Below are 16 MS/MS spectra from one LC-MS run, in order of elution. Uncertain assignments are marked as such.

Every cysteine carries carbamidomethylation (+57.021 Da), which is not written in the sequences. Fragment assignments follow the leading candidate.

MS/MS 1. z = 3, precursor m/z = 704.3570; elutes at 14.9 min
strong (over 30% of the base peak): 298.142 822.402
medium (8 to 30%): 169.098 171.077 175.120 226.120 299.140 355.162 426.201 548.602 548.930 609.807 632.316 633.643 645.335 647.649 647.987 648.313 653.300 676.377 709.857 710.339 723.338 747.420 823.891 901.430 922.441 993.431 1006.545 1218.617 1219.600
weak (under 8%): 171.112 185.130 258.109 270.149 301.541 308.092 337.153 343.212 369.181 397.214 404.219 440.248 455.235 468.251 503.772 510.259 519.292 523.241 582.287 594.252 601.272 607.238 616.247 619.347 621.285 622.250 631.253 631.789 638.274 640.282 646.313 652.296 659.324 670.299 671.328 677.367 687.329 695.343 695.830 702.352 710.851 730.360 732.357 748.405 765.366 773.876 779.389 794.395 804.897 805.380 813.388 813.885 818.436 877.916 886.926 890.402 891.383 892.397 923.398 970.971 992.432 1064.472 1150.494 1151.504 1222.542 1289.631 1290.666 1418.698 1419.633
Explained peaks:
175.12,y1
619.35,y6
676.38,y7
747.42,y8
818.44,y9
1006.55,y11
503.77,y11^2
1218.62,y13
609.81,y13^2
1289.63,y14
645.34,y14^2
1418.70,y15
709.86,y15^2
773.88,y16^2
886.93,y18^2
922.44,y19^2
970.97,y20^2
647.65,y20^3
671.33,y21^3
171.11,b2
468.25,b5
822.40,b8
765.37,y16-NH3^2
813.39,y17-H2O^2
813.89,y17-NH3^2
877.92,y18-H2O^2
805.38,b8-NH3
298.14,internal PAE
337.15,internal EPQ-H2O
355.16,internal EPQ
369.18,internal APAE
426.20,internal AEPQ
652.30,internal PAEPQE
647.99,y20^3 iso1
Best candidate: VAPAEPQEAPDSTAAGGSASK[Methyl]R
Reliability: 80%
Other contenders: none found

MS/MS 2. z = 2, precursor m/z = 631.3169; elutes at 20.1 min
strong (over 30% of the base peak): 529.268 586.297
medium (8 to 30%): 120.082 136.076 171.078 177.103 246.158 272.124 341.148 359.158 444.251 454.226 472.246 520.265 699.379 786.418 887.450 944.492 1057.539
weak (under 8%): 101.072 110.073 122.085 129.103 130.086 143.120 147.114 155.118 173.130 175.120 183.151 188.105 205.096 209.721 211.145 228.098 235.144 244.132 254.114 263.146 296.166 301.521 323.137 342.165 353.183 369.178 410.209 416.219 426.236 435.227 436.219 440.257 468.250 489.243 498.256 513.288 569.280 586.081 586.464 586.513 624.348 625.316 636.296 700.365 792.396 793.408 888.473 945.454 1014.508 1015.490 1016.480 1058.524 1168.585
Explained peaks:
175.12,y1
416.22,y4
586.30,y6
699.38,y7
786.42,y8
887.45,y9
944.49,y10
1057.54,y11
529.27,y11^2
205.10,b2
435.23,y9-H2O^2
520.27,y11-H2O^2
177.10,a2
171.08,internal P[Oxidation]G
254.11,internal P[Oxidation]GT-H2O
272.12,internal P[Oxidation]GT
359.16,internal P[Oxidation]GTS
120.08,F immonium
Best candidate: GFP[Oxidation]GTSLP[Oxidation]GPSGR
Reliability: 45%
Other contenders: GFP[Oxidation]GTSLPGP[Oxidation]SGR [30%]

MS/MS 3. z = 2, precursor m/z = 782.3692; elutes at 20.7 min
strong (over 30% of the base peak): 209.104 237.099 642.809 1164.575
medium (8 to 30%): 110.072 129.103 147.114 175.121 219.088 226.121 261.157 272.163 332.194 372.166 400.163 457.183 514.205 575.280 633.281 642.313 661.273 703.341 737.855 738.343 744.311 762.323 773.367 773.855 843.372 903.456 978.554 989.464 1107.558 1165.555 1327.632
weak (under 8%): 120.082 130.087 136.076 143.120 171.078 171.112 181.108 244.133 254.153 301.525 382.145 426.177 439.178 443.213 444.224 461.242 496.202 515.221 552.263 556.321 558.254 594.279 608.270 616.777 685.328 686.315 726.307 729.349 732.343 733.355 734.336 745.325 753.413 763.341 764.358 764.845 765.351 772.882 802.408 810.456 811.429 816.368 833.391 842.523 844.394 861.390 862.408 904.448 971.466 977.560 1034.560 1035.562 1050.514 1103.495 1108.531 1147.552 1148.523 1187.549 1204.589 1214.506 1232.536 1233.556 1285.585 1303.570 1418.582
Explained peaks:
147.11,y1
261.16,y2
332.19,y3
461.24,y4
575.28,y5
703.34,y6
802.41,y7
903.46,y8
1050.51,y9
1107.56,y10
1164.58,y11
1327.63,y12
237.10,b2
400.16,b3
457.18,b4
514.21,b5
661.27,b6
762.32,b7
861.39,b8
989.46,b9
1103.50,b10
1232.54,b11
616.78,b11^2
1303.57,b12
129.10,y1-H2O
130.09,y1-NH3
244.13,y2-NH3
558.25,y5-NH3
685.33,y6-H2O
686.32,y6-NH3
1147.55,y11-NH3
219.09,b2-H2O
439.18,b4-H2O
496.20,b5-H2O
744.31,b7-H2O
843.37,b8-H2O
209.10,a2
372.17,a3
633.28,a6
773.37,prec-H2O^2
773.86,prec-NH3^2
110.07,H immonium
120.08,F immonium
136.08,Y immonium
Best candidate: [Formyl]-AHYGGFTVQNEANK
Reliability: 80%
Other contenders: none found

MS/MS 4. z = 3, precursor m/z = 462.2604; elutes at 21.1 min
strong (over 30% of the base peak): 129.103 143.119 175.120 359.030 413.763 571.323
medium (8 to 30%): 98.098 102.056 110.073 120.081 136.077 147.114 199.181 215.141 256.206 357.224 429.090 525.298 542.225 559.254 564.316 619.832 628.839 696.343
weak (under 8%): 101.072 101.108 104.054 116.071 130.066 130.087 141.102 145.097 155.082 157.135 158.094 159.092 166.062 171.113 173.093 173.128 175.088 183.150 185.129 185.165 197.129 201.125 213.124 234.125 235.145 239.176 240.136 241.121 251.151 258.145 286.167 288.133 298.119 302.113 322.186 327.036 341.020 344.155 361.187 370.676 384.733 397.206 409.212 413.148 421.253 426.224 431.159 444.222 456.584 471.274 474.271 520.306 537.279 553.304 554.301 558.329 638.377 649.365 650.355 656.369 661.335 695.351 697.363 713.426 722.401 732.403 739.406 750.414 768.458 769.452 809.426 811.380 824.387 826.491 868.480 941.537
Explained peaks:
175.12,y1
361.19,y3
474.27,y4
571.32,y5
286.17,y5^2
713.43,y6
357.22,y6^2
413.76,y7^2
941.54,y8
471.27,y8^2
564.32,y9^2
628.84,y10^2
258.15,b2
444.22,b3
559.25,b4
158.09,y1-NH3
344.16,y3-NH3
553.30,y5-H2O
554.30,y5-NH3
619.83,y10-H2O^2
240.14,b2-H2O
241.12,b2-NH3
426.22,b3-H2O
542.23,b4-NH3
101.11,a1
456.58,prec-NH3^3
413.15,internal EWD-H2O
431.16,internal EWD
102.06,E immonium
159.09,W immonium
Best candidate: KEWDLK[Methyl]PIADR
Reliability: 90%
Other contenders: none found
Modified residues: methylation on K6
From protein: Delta-1-pyrroline-5-carboxylate dehydrogenase, mitochondrial (ALDH4A1, P30038)
Residues whose order the peaks leave open: A9-D10

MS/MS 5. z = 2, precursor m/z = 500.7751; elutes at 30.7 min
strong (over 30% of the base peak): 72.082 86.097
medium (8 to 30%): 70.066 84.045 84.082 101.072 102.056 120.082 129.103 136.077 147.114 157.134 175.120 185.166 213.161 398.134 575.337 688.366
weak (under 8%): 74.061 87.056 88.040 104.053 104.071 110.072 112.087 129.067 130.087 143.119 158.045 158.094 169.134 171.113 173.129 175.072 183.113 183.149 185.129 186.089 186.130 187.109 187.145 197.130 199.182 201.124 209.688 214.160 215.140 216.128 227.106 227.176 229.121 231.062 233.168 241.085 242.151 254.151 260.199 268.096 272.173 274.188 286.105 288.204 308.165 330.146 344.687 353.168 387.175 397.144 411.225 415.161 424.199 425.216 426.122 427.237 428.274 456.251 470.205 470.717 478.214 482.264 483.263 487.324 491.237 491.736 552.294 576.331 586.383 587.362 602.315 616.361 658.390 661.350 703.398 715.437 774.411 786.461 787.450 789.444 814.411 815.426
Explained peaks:
147.11,y1
260.20,y2
487.32,y4
715.44,y6
158.05,b1
286.11,b2
129.10,y1-H2O
130.09,y1-NH3
268.10,b2-H2O
72.08,V immonium
84.05,E-H2O immonium
84.08,K-NH3 immonium
86.10,L/I immonium
87.06,N immonium
101.07,Q immonium
102.06,E immonium
Best candidate: [Formyl]-EQEVNILK
Reliability: 75%
Other contenders: none found

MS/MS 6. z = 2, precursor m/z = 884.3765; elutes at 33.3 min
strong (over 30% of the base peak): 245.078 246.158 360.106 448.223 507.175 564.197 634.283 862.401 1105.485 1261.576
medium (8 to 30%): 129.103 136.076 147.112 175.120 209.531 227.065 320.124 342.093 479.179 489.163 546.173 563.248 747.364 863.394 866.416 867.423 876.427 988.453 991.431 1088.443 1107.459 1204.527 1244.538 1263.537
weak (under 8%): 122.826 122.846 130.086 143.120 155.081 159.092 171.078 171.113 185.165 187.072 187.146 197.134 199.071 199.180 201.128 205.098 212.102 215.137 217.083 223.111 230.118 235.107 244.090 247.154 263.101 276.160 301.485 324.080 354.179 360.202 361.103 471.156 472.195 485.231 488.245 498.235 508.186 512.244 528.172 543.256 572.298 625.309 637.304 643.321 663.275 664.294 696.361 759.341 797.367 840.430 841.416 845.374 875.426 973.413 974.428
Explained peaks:
175.12,y1
246.16,y2
448.22,y4
563.25,y5
634.28,y6
747.36,y7
862.40,y8
991.43,y9
1105.49,y10
1261.58,y12
245.08,b2
360.11,b3
507.18,b4
564.20,b5
663.28,b6
845.37,y8-NH3
1088.44,y10-NH3
1244.54,y12-NH3
227.07,b2-H2O
342.09,b3-H2O
489.16,b4-H2O
217.08,a2
479.18,a4
187.07,internal AD
205.10,internal FG
320.12,internal DFG
Best candidate: [Formyl]-SEDFGVNEDLADSDAR
Reliability: 85%
Other contenders: none found
Modified residues: formylation on the N-terminus
From protein: Annexin A1 (ANXA1, P04083)
Residues whose order the peaks leave open: S1-E2, S13-D14

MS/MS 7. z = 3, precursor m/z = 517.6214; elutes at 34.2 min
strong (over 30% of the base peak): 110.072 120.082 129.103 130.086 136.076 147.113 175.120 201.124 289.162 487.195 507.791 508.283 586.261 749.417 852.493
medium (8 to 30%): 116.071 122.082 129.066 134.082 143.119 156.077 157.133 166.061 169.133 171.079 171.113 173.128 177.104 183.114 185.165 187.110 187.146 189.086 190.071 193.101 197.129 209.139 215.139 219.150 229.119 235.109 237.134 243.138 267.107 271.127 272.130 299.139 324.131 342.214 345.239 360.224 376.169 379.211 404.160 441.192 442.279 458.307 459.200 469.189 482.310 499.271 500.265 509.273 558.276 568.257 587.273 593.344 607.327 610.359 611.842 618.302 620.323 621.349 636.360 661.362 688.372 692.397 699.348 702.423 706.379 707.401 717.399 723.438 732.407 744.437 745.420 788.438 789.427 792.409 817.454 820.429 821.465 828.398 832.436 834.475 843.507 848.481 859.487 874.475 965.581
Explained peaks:
147.11,y1
173.13,y3^2
482.31,y4
610.36,y5
852.49,y7
965.58,y8
166.06,b1
267.11,b2
324.13,b3
487.20,b4
586.26,b5
699.35,b6
828.40,b7
129.10,y1-H2O
130.09,y1-NH3
593.34,y5-NH3
834.48,y7-H2O
469.19,b4-H2O
568.26,b5-H2O
459.20,a4
379.21,internal LQH
110.07,H immonium
136.08,Y immonium
Best candidate: [Formyl]-HTGYVIELQHVVK
Reliability: 85%
Other contenders: none found
Modified residues: formylation on the N-terminus
From protein: Glutamine--tRNA ligase (QARS1, P47897)
Residues whose order the peaks leave open: none

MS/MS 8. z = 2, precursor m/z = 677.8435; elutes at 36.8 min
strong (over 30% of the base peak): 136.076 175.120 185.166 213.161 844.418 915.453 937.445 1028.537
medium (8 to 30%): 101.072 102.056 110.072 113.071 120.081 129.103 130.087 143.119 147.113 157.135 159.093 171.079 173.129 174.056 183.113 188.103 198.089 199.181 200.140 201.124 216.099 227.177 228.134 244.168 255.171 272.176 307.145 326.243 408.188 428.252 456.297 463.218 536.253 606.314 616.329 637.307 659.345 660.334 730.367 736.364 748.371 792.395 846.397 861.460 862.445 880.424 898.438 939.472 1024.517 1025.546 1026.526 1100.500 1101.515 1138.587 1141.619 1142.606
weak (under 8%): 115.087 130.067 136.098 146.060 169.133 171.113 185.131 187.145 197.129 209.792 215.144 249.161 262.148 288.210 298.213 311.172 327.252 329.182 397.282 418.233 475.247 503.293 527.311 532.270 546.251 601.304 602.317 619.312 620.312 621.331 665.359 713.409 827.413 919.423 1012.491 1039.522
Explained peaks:
147.11,y1
307.15,y2
408.19,y3
536.25,y5
637.31,y6
736.36,y7
880.42,y9
937.45,y10
1100.50,y11
255.17,b2
418.23,b3
475.25,b4
532.27,b5
619.31,b6
129.10,y1-H2O
130.09,y1-NH3
919.42,y10-H2O
601.30,b6-H2O
227.18,a2
329.18,internal VTGA
136.08,Y immonium
Best candidate: [Formyl]-IIYGGSVTGATCK
Reliability: 90%
Other contenders: none found
Modified residues: formylation on the N-terminus
From protein: Triosephosphate isomerase (TPI1, P60174)
Residues whose order the peaks leave open: I1-I2, G9-A10

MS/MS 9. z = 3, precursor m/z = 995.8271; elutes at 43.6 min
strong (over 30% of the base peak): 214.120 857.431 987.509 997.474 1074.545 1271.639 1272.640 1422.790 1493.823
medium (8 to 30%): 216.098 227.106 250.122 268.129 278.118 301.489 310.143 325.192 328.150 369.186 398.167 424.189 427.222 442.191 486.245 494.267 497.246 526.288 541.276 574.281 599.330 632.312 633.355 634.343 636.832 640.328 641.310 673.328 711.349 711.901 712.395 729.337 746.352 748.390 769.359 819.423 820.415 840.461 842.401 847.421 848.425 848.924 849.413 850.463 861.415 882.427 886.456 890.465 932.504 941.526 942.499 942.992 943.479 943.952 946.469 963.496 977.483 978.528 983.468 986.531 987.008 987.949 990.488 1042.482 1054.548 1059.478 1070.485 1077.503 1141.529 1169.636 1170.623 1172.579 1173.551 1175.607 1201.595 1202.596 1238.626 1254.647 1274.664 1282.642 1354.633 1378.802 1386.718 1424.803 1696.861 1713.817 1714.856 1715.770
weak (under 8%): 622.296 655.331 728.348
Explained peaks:
633.36,y6
748.39,y7
819.42,y8
890.47,y9
987.51,y10
494.27,y10^2
1074.55,y11
1175.61,y12
1272.64,y13
636.83,y13^2
1386.72,y14
1713.82,y17
857.43,y17^2
963.50,y19^2
278.12,b2
632.31,b6
746.35,b7
1059.48,b10
1172.58,b11
1271.64,b12
1254.65,y13-H2O
848.43,y17-H2O^2
848.92,y17-NH3^2
728.35,b7-H2O
729.34,b7-NH3
250.12,a2
325.19,internal PIN
427.22,internal PSEI
526.29,internal PSEIV
Best candidate: NYGSPINPSEIVPETNPTSPAADGTQVTK as its M+1 isotope
Reliability: 80%
Other contenders: none found

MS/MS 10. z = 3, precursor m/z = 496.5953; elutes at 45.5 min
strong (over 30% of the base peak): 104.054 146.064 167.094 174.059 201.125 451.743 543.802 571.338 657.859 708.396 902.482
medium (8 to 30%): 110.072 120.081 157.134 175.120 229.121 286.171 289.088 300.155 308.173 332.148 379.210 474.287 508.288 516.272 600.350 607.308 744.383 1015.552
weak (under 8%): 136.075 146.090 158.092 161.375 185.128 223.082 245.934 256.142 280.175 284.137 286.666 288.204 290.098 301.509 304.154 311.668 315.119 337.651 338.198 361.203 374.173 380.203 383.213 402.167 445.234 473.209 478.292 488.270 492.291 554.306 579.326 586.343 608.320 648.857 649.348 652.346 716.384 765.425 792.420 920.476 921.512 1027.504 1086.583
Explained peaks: none
Best candidate: no reliable match

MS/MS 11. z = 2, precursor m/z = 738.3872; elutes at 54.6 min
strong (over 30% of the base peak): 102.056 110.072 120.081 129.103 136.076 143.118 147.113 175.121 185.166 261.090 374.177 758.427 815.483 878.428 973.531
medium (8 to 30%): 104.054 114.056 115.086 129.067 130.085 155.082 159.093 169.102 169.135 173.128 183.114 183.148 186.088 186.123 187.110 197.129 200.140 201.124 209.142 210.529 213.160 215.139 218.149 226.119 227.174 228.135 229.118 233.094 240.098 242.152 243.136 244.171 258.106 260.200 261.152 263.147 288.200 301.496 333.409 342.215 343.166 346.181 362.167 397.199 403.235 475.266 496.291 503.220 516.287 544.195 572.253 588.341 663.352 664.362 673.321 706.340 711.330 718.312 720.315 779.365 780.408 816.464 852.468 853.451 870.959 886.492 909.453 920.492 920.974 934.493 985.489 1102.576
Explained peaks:
175.12,y1
475.27,y4
588.34,y5
815.48,y8
973.53,y10
1102.58,y11
261.09,b2
374.18,b3
503.22,b4
718.31,b7
102.06,a1
233.09,a2
346.18,a3
186.09,internal AGG
228.14,internal GGL
104.05,M immonium
Best candidate: [Formyl]-TMLESAGGLIQTAR
Reliability: 90%
Other contenders: none found
Modified residues: formylation on the N-terminus
From protein: Talin-1 (TLN1, Q9Y490)
Residues whose order the peaks leave open: T1-M2, S5-A6, G8-L9, Q11-A13

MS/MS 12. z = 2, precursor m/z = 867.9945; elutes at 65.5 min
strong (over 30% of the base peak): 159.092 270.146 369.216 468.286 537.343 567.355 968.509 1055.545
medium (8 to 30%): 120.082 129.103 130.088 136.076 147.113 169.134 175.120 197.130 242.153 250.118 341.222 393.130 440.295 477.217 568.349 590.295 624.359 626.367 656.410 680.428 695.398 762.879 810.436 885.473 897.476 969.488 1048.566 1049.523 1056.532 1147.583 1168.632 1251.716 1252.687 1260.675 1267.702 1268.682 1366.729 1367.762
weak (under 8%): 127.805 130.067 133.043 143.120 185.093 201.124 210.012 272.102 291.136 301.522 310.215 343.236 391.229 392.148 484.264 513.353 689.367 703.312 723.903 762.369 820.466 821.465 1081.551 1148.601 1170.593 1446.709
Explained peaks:
147.11,y1
343.24,y3
440.30,y4
537.34,y5
810.44,y8
897.48,y9
968.51,y10
1055.55,y11
1168.63,y12
1267.70,y13
270.15,b2
369.22,b3
468.29,b4
567.36,b5
680.43,b6
129.10,y1-H2O
130.09,y1-NH3
821.47,b8-NH3
242.15,a2
341.22,a3
169.13,internal PV-CO
185.09,internal SP
197.13,internal PV
201.12,internal LS
Best candidate: [Formyl]-IQVVVLSASDASPPPVK
Reliability: 90%
Other contenders: none found
Modified residues: formylation on the N-terminus
From protein: Basement membrane-specific heparan sulfate proteoglycan core protein (HSPG2, P98160)
Residues whose order the peaks leave open: I1-Q2, D10-S12, P15-V16

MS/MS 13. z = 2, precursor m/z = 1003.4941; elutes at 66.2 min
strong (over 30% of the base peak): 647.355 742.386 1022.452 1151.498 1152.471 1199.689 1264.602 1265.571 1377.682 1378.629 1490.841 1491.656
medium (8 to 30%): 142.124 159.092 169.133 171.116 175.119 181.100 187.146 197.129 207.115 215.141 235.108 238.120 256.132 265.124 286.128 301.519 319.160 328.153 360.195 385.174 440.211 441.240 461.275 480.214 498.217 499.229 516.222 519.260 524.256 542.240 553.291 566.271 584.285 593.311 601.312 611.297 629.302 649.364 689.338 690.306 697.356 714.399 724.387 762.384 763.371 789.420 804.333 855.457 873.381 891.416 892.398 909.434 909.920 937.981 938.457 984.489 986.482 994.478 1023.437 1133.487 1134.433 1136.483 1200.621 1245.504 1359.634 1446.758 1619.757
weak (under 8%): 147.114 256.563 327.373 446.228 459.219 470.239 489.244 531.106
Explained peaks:
147.11,y1
319.16,y3
461.28,y4
647.36,y5
762.38,y6
891.42,y7
1022.45,y8
1151.50,y9
1264.60,y10
1377.68,y11
689.34,y11^2
937.98,y16^2
286.13,b3
516.22,b5
629.30,b6
742.39,b7
855.46,b8
984.49,b9
1359.63,b12
1133.49,y9-H2O
611.30,b6-H2O
724.39,b7-H2O
994.48,prec-H2O^2
238.12,internal GPT-H2O
256.13,internal GPT
328.15,internal PTE
385.17,internal GPTE
441.24,internal PTEL
159.09,W immonium
Best candidate: MGPTELLIEMEDWK[Methyl]GDK
Reliability: 90%
Other contenders: none found
Modified residues: methylation on K14
From protein: Fibrinogen beta chain (FGB, P02675)
Residues whose order the peaks leave open: G2-P3, T4-E5, G15-D16

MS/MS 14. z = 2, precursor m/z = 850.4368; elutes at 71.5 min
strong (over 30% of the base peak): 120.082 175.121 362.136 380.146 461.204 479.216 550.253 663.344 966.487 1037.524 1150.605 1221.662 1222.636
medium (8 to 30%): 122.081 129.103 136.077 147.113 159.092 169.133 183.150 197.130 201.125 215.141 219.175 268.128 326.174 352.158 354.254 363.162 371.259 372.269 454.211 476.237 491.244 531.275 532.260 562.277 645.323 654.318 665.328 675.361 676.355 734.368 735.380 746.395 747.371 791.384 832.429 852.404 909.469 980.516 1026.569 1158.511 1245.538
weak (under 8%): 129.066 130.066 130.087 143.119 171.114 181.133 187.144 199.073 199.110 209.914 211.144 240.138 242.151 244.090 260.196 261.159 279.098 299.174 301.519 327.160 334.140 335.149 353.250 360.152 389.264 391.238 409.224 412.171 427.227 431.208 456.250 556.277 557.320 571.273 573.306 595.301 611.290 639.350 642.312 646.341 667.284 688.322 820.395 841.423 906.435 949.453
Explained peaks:
175.12,y1
491.24,y4
562.28,y5
675.36,y6
746.40,y7
909.47,y8
966.49,y9
1037.52,y10
1150.61,y11
1221.66,y12
279.10,b2
380.15,b3
479.22,b4
550.25,b5
663.34,b6
734.37,b7
791.38,b8
949.45,y9-NH3
362.14,b3-H2O
461.20,b4-H2O
645.32,b6-H2O
841.42,prec-H2O^2
129.07,internal AG
143.12,internal VA-CO
171.11,internal VA
201.13,internal TV
242.15,internal IAG
136.08,Y immonium
Best candidate: [Formyl]-SYTVAIAGYALAQMGR
Reliability: 90%
Other contenders: none found
Modified residues: formylation on the N-terminus
From protein: Complement C3 (C3, P01024)
Residues whose order the peaks leave open: S1-Y2, Q13-G15

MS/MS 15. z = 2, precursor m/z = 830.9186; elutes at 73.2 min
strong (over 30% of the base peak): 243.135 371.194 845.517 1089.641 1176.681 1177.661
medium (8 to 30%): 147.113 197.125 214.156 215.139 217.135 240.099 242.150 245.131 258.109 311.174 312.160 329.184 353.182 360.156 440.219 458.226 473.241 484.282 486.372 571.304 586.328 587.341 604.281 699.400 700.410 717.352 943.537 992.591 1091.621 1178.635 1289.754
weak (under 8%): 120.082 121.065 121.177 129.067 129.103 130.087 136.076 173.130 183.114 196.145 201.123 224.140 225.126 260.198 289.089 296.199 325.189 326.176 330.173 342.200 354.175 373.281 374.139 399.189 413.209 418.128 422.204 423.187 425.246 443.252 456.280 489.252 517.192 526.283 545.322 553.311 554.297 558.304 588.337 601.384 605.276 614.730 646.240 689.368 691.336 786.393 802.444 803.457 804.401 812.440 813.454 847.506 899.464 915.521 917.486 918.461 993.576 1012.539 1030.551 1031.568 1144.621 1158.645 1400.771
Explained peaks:
147.11,y1
260.20,y2
587.34,y5
1144.62,y10
289.09,b2
418.13,b3
517.19,b4
646.24,b5
129.10,y1-H2O
130.09,y1-NH3
Best candidate: [Formyl]-MEEVEAMLLPETLK
Reliability: 30%
Other contenders: none found

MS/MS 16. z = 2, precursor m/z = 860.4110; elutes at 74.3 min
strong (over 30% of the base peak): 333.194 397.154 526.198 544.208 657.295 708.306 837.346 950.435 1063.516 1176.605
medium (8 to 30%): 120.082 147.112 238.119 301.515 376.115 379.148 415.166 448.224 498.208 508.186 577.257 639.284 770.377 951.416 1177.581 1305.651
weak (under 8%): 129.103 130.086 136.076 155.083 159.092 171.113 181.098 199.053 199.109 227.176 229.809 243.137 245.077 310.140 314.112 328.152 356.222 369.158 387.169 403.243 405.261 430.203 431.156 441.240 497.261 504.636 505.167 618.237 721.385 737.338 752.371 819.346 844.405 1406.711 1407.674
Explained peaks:
147.11,y1
333.19,y2
448.22,y3
577.26,y4
708.31,y5
837.35,y6
950.44,y7
1063.52,y8
1176.61,y9
1305.65,y10
1406.71,y11
752.37,y12^2
314.11,b3
415.17,b4
544.21,b5
657.30,b6
770.38,b7
129.10,y1-H2O
130.09,y1-NH3
430.20,y3-H2O
819.35,y6-H2O
199.05,b2-H2O
397.15,b4-H2O
526.20,b5-H2O
639.28,b6-H2O
387.17,a4
155.08,internal GP
171.11,internal PT-CO
181.10,internal PT-H2O
199.11,internal PT
227.18,internal LL
243.14,internal EL
245.08,internal ED
310.14,internal PTE-H2O
328.15,internal PTE
431.16,internal EDW
159.09,W immonium
Best candidate: [Formyl]-MGPTELLIEMEDWK
Reliability: 90%
Other contenders: none found
Modified residues: formylation on the N-terminus
From protein: Fibrinogen beta chain (FGB, P02675)
Residues whose order the peaks leave open: M1-G2

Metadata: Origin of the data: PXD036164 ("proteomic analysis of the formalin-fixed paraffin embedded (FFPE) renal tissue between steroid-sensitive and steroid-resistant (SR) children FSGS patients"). The specimen is from Homo sapiens. The protease used was trypsin. Which instrument and fragmentation? Q Exactive HF and HCD.